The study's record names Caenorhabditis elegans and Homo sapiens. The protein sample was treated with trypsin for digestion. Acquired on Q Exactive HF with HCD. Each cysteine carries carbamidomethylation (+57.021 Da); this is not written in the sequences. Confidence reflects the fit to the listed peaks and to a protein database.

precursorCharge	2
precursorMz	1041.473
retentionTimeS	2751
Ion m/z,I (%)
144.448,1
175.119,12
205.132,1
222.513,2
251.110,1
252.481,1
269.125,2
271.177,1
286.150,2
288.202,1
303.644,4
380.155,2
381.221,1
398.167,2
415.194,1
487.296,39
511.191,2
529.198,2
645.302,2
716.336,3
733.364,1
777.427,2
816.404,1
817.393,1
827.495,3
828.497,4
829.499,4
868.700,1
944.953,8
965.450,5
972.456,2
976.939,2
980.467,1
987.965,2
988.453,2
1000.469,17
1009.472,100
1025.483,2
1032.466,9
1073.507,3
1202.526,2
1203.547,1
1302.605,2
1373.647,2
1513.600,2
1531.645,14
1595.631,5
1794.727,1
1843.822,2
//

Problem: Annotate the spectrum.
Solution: prec-64^2+ at 1009.472 | y4 at 487.296 | b13-64 at 1531.645 | y1 at 175.119 | prec-18^2+ at 1032.466 | y16-64^2+ at 944.953 | b13 at 1595.631 | b6 at 716.336 | b9 at 1073.507 | y16^2+ at 976.939 | b3-17 at 398.167 | b2 at 286.150 | y12-64 at 1373.647 | b2-17 at 269.125 | y11-64 at 1302.605 | b10 at 1202.526 | b4-17 at 529.198 | b5 at 645.302 | b16-64 at 1843.822 | b7 at 817.393 | b3 at 415.194 | y2 at 288.202 | b15 at 1794.727 | y6 at 733.364 | y2-17 at 271.177 | y7-64 at 816.404

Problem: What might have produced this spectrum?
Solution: EREMVATQQEM[+15.9949]MDAQLR, probability 0.95

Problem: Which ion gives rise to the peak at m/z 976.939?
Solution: m/z 976.939 corresponds to y16^2+, i.e. the last 16 residues (REMVATQQEMMDAQLR), charge 2+.

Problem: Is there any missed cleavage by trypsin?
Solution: The number of missed sites is 1: after R2.